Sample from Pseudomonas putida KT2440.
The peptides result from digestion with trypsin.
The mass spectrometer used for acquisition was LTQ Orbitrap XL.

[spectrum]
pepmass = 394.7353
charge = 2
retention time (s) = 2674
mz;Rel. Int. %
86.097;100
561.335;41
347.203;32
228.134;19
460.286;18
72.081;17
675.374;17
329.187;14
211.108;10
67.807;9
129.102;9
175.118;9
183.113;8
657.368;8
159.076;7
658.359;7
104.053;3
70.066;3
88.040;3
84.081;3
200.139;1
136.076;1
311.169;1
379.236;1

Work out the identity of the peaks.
{"imm L/I": 86.10, "y1": 175.12, "a2": 200.14, "b2-NH3": 211.11, "b2": 228.13, "b3-H2O": 311.17, "y3": 347.20, "y4": 460.29, "y5": 561.34, "y6-H2O": 657.37, "y6": 675.37}

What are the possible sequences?
LNTIATR, probability 0.99

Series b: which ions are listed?
b2.

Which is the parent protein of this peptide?
OmpA family protein (PP_1121, Q88NT3), residues 141 to 147.